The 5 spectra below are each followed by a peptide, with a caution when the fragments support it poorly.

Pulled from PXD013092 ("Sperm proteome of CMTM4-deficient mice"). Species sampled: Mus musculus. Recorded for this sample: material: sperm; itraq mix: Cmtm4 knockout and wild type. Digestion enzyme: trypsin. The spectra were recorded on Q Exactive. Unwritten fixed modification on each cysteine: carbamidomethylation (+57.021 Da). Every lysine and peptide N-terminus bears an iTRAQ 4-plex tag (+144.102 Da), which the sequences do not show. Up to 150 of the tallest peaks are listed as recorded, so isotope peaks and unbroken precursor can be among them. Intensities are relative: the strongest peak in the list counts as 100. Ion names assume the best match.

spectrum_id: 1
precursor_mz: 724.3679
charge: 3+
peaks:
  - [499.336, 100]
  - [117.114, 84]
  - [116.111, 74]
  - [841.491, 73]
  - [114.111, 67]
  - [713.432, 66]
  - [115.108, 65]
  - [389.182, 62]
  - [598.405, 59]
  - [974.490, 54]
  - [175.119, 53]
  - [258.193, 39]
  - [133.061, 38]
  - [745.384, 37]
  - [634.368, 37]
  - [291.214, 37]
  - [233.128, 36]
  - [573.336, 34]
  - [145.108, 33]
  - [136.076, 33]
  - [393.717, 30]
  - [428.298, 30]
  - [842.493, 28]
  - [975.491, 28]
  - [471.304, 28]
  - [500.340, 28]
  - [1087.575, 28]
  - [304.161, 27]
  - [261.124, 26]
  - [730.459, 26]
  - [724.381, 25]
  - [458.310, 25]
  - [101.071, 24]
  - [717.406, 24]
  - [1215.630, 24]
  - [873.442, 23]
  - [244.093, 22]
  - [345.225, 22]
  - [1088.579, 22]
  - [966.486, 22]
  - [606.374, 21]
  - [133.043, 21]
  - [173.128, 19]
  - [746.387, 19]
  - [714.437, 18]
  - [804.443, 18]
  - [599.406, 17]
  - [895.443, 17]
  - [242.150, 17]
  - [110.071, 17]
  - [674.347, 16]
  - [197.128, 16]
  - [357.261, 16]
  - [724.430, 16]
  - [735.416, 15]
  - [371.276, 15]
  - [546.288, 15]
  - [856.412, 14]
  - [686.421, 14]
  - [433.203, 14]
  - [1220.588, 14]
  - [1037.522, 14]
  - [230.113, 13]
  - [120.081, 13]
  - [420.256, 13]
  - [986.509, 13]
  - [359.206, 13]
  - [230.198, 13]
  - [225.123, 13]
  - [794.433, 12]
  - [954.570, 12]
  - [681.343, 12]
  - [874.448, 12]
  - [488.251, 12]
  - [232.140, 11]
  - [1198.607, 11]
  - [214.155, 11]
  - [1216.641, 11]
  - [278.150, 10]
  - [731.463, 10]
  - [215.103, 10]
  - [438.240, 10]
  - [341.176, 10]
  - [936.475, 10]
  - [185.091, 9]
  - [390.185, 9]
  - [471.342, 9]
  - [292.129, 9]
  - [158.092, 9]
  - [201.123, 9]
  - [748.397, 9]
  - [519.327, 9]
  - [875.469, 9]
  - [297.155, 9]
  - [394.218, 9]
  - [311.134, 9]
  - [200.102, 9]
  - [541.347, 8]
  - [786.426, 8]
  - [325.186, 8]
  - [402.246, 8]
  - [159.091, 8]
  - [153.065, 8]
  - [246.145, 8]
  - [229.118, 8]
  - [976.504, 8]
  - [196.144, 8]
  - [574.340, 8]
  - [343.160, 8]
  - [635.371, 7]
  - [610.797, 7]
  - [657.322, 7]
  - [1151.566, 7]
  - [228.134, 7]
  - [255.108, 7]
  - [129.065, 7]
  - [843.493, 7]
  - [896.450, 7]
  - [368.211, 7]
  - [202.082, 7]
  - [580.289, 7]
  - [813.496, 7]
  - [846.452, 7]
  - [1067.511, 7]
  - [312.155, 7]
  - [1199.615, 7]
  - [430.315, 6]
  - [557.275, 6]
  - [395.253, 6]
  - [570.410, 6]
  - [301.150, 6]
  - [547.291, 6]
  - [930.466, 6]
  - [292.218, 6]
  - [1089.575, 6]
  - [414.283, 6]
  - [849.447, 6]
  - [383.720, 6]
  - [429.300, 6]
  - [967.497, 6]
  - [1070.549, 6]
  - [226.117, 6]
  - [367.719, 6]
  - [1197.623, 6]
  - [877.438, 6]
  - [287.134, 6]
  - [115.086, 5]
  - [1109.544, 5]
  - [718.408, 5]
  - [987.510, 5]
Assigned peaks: y1 +K 291.214, y2 +E 420.256, y3 +V 519.327, y5 +ND 748.397, y6 +T 849.447, y7 +S 936.475, y8 +M 1067.511, b1 +L 258.193, b2 +L 371.276, b3 +S 458.310, b4 +D 573.336, b5 +L 686.421, b6 +C 846.452, y2-H2O 402.246, b8-H2O 986.509, a1 230.198, a3 430.315, imm C(cam) 133.043, whole tag 145.108, reporter ion 114.111, reporter ion 115.108, reporter ion 116.111, reporter ion 117.114, y1+i 292.218, b4+i 574.340, b8-H2O+i 987.510
Sequences that fit:
1) LLSDLCGTVMSTNDVEK selected as M+1 (probable, 90%)
Mods: only the fixed ones
Taxon: Mus musculus
Measured neutral mass: 2170.082 Da (M+1 peak)
Order not fixed by the main ion series: G7-V9, N13-D14

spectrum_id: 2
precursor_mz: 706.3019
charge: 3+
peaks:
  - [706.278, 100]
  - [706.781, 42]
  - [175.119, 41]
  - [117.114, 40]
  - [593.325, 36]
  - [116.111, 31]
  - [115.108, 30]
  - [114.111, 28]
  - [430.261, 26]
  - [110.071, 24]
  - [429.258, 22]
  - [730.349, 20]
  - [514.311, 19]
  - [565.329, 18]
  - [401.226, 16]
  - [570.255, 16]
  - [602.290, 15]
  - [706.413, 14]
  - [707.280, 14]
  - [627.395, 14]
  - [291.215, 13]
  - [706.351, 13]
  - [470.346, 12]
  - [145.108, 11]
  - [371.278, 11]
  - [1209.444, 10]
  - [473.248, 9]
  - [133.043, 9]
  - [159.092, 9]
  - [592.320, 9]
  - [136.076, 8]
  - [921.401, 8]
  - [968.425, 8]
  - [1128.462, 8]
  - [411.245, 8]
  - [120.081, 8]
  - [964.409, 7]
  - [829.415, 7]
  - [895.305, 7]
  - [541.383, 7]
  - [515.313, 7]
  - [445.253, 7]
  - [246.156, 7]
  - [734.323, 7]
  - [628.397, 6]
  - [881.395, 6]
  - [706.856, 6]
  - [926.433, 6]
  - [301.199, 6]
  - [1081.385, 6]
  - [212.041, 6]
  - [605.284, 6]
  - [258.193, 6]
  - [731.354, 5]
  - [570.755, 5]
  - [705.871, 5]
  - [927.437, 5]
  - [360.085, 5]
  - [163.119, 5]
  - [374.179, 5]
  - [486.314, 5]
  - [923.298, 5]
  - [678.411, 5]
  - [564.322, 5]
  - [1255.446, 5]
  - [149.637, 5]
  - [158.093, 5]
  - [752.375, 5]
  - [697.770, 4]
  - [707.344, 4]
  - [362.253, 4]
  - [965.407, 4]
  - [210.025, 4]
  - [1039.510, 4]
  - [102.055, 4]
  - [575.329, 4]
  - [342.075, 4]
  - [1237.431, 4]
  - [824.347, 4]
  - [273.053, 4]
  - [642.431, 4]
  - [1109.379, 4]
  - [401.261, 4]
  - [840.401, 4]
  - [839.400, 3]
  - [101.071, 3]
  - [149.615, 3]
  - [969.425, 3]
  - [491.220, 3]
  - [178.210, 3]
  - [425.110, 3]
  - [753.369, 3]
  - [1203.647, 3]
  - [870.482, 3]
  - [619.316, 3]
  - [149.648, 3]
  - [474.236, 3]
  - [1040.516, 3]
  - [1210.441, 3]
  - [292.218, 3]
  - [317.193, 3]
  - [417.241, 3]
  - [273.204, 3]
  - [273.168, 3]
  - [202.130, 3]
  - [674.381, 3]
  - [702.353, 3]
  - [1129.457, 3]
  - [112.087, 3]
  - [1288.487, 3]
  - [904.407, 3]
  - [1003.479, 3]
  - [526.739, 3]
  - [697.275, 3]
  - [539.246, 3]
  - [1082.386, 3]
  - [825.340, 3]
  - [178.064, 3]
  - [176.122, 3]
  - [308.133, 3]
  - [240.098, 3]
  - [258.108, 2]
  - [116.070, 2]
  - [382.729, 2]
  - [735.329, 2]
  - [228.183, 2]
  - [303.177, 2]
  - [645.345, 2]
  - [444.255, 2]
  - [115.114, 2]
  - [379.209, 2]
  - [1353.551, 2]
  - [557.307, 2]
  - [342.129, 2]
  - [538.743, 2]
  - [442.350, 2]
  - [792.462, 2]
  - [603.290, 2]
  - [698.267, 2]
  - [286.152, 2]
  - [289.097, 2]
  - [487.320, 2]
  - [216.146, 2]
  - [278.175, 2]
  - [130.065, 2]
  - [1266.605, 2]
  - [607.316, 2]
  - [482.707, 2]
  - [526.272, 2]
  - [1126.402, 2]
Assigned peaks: y1 +R 175.119, y2 +A 246.156, y3 +A 317.193, y4 +Q 445.253, y5 +C 605.284, y6 +E 734.323, y7 +F 881.395, y8 +S 968.425, y9 +C 1128.462, y10 +C 1288.487, b2 +NN(+0.98) 374.179, b3 +V 473.248, b4 +E 602.290, b5 +Q 730.349, b6 +V 829.415, y1-NH3 158.093, a5 702.353, imm Q 101.071, imm E 102.055, imm R-NH3 112.087, imm F 120.081, imm C(cam) 133.043, whole tag 145.108, reporter ion 114.111, reporter ion 115.108, reporter ion 115.114, reporter ion 116.111, reporter ion 117.114, y1+i 176.122, b4+i 603.290, b5+i 731.354, y6+i 735.329, y8+i 969.425, y9+i 1129.457
Sequences that fit:
1) NN(+0.98)VEQVCCSFECQAAR (possible, 50%)
2) N(+0.98)NVEQVCCSFECQAAR (possible, 50%)
The site of the modification is ambiguous.
Taxon: Mus musculus
Measured neutral mass: 2115.884 Da

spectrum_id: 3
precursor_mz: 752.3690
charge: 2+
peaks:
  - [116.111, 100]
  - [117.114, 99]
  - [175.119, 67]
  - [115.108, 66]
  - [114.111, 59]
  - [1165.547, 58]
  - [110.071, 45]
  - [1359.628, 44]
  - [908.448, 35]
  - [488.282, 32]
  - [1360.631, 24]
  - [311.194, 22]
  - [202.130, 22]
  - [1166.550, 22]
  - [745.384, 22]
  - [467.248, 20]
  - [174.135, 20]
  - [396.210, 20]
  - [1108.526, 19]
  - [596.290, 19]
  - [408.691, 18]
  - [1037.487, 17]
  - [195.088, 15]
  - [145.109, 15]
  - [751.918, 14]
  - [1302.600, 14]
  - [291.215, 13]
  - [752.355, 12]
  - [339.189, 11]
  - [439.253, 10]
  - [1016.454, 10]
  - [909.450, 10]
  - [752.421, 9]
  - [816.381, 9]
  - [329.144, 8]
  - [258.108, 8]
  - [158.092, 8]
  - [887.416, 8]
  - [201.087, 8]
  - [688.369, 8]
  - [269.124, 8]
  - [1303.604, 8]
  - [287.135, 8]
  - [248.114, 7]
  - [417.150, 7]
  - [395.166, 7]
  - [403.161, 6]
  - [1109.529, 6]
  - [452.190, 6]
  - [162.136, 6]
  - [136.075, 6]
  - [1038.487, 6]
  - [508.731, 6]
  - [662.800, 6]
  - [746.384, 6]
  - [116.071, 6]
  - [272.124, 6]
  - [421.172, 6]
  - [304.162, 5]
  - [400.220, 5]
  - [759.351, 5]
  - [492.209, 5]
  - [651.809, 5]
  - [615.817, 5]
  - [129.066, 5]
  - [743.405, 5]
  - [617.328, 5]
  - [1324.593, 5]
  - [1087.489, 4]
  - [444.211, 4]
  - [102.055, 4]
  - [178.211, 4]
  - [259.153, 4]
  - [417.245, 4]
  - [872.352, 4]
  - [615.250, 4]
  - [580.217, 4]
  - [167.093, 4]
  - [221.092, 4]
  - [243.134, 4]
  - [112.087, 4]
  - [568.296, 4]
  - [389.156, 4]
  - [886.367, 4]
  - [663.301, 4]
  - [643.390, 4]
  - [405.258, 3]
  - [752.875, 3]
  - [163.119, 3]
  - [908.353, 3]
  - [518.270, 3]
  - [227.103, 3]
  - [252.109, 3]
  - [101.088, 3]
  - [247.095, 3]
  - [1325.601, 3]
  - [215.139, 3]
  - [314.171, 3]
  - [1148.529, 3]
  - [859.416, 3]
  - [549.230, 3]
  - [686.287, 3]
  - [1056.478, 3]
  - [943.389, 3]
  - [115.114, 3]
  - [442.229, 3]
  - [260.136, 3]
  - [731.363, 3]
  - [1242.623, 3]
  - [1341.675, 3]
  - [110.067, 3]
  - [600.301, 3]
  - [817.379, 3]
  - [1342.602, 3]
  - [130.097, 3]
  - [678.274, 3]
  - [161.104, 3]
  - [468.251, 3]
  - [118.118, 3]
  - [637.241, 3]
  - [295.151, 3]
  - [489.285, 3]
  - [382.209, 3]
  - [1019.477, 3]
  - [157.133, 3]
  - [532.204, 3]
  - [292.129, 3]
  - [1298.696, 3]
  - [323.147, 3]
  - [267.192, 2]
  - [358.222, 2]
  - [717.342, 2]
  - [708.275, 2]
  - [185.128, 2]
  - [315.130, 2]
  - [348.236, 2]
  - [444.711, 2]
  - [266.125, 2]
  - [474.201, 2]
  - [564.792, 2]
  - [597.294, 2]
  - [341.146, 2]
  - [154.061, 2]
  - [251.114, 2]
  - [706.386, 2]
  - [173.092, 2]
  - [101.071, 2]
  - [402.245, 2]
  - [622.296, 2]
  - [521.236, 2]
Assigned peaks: y1 +R 175.119, y2 +E 304.162, y3 +L 417.245, y4 +A 488.282, y5 +E 617.328, y6 +A 688.369, y7 +G 745.384, y8 +Y 908.448, y9 +E 1037.487, y10 +A 1108.526, y11 +G 1165.547, y12 +H 1302.600, y12^2 651.809, b1 +G 202.130, b2 +H 339.189, b3 +G 396.210, b4 +A 467.248, b5 +E 596.290, b6 +Y 759.351, b7 +G 816.381, b7^2 408.691, b8 +A 887.416, b8^2 444.211, b9 +E 1016.454, b9^2 508.731, b10 +A 1087.489, y1-NH3 158.092, y2-NH3 287.135, y3-NH3 400.220, y5-NH3 600.301, y9-H2O 1019.477, y11-NH3 1148.529, a1 174.135, a2 311.194, a4 439.253, a5 568.296, a6 731.363, a8 859.416, int(GA-CO) 101.071, int(GA) 129.066, int(AL-CO) 157.133, int(HG-CO) 167.093, int(AE-CO) 173.092, int(AL) 185.128, int(HG) 195.088, int(AE) 201.087, int(LE-CO) 215.139, int(YG) 221.092, int(LE) 243.134, int(GAE) 258.108, int(HGA) 266.125, int(AEA) 272.124, int(YGA) 292.129, int(EAL) 314.171, int(GAEA) 329.144, int(HGAE) 395.166, int(GAEY) 421.172, imm E 102.055, imm H 110.071, imm R-NH3 112.087, imm Y 136.075, whole tag 145.109, reporter ion 114.111, reporter ion 115.108, reporter ion 115.114, reporter ion 116.111, reporter ion 117.114, reporter ion+i 118.118, b8^2+i 444.711, b4+i 468.251, y4+i 489.285, b5+i 597.294, y7+i 746.384, b7+i 817.379, y8+i 909.450, y9+i 1038.487, y10+i 1109.529, y11+i 1166.550, y12+i 1303.604
Sequences that fit:
1) GHGAEYGAEALER (confident, 99%)
Mods: only the fixed ones
Measured neutral mass: 1502.723 Da
Order not fixed by the main ion series: none

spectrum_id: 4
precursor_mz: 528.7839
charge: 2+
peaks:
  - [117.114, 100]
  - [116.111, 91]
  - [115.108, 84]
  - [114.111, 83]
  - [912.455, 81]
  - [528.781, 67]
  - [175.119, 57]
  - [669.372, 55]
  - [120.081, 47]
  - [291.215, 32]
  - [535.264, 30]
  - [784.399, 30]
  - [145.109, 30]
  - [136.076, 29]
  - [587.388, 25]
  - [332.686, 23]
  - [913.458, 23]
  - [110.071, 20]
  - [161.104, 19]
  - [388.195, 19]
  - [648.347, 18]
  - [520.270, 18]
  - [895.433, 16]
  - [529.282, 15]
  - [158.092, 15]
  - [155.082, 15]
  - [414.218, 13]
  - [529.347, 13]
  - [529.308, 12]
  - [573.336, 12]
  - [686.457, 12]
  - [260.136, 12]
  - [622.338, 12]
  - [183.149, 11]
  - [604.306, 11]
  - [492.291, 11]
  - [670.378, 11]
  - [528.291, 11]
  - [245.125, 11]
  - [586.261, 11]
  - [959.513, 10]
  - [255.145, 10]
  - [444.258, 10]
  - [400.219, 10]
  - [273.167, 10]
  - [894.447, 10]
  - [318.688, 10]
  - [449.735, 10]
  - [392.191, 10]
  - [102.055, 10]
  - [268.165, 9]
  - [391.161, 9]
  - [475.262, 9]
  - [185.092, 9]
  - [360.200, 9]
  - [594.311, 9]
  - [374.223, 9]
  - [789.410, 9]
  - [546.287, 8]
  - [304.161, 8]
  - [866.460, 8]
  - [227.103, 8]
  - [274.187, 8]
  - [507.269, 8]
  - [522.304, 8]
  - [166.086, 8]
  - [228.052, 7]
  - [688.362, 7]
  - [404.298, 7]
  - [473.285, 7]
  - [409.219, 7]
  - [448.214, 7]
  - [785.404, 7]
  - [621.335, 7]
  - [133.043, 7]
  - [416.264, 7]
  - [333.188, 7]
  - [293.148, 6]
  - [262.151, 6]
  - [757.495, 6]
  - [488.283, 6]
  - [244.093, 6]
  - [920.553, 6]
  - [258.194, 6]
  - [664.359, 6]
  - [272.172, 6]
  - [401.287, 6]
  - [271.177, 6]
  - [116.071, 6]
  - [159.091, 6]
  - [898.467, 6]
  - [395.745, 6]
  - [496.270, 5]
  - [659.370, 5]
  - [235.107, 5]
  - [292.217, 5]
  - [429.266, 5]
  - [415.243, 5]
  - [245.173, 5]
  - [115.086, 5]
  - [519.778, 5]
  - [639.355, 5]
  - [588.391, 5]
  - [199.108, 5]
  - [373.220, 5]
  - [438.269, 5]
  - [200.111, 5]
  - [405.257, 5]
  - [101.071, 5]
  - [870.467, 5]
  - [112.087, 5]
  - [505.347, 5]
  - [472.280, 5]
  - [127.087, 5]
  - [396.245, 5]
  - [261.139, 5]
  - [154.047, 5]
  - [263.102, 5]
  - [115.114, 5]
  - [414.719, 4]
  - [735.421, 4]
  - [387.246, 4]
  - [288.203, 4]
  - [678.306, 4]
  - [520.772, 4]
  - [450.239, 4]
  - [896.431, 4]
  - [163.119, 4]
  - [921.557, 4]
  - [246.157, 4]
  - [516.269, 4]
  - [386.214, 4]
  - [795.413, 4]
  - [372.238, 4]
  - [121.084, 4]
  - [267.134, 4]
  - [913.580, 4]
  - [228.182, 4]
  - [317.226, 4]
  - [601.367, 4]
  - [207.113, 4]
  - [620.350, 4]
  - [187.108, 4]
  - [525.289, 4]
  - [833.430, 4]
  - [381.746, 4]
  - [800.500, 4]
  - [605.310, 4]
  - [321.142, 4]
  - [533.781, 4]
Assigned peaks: y1 +R 175.119, y2 +S 262.151, y3 +F 409.219, y4 +I 522.304, y5 +F 669.372, y6 +D 784.399, b1 +Q 273.167, b2 +D 388.195, b3 +F 535.264, b4 +I 648.347, b5 +F 795.413, y1-NH3 158.092, y2-NH3 245.125, y3-NH3 392.191, a1 245.173, a2 360.200, a3 507.269, a4 620.350, prec-H2O^2 519.778, prec-NH3^2 520.270, prec^2 528.781, imm Q 101.071, imm R-NH3 112.087, imm F 120.081, whole tag 145.109, reporter ion 114.111, reporter ion 115.108, reporter ion 115.114, reporter ion 116.111, reporter ion 117.114, imm F+i 121.084, prec-NH3^2+i 520.772, prec^2+i 529.282, y5+i 670.378, y6+i 785.404
Sequences that fit:
1) QDFIFSR (confident, 99%)
Mods: only the fixed ones
Taxon: Mus musculus
Measured neutral mass: 1055.553 Da
Order not fixed by the main ion series: none

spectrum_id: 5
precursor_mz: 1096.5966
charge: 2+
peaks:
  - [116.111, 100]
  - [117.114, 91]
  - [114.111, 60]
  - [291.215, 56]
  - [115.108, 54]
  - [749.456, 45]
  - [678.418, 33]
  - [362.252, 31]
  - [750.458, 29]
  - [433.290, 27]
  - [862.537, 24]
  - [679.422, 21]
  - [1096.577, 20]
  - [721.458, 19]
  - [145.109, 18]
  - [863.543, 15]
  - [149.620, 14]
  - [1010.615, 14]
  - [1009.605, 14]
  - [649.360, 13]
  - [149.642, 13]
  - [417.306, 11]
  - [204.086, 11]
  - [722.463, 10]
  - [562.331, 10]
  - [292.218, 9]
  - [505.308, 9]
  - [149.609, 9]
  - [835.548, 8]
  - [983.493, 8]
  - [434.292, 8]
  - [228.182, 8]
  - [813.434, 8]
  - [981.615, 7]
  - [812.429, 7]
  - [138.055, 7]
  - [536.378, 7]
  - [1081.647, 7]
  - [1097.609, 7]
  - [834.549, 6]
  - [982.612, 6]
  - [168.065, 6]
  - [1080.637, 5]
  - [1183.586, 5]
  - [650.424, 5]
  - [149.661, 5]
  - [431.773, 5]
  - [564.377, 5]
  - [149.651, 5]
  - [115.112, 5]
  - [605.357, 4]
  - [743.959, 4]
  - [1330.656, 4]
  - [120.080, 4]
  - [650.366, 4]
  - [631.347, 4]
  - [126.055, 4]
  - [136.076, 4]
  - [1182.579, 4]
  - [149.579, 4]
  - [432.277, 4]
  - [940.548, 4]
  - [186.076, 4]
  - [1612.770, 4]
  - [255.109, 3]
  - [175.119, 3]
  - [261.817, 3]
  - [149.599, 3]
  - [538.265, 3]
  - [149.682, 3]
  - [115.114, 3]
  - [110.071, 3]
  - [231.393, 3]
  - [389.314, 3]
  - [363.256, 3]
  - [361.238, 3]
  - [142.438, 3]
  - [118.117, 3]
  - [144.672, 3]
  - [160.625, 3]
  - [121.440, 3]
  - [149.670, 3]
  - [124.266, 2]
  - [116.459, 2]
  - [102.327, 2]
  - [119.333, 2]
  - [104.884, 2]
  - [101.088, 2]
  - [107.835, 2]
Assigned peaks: y1 +K 291.215, y2 +A 362.252, y3 +A 433.290, y4 +E 562.331, y5 +S 649.360, y6 +Y 812.429, y8 +GN 983.493, y10 +AQ 1182.579, b1 +K 417.306, b2 +F 564.377, b3 +N 678.418, b4 +A 749.456, b5 +L 862.537, b6 +F 1009.605, b7 +A 1080.637, y5-H2O 631.347, a1 389.314, a2 536.378, a3 650.424, a4 721.458, a5 834.549, a6 981.615, imm F 120.080, imm Y 136.076, whole tag 145.109, reporter ion 114.111, reporter ion 115.108, reporter ion 115.112, reporter ion 115.114, reporter ion 116.111, reporter ion 117.114, reporter ion+i 118.117, y1+i 292.218, y2+i 363.256, y3+i 434.292, y5+i 650.366, b3+i 679.422, a4+i 722.463, b4+i 750.458, y6+i 813.434, a5+i 835.548, b5+i 863.543, a6+i 982.612, b6+i 1010.615, b7+i 1081.647, y10+i 1183.586
Sequences that fit:
1) KFNALFAQGNYSEAAK selected as M+1 (probable, 90%)
2) KFNALFAQ(+0.98)GNYSEAAK (unlikely, 5%)
A deamidated peptide is hard to tell from a heavier isotope of the unmodified one.
Mods: only the fixed ones
Measured neutral mass: 2191.179 Da (M+1 peak)
Order not fixed by the main ion series: G9-N10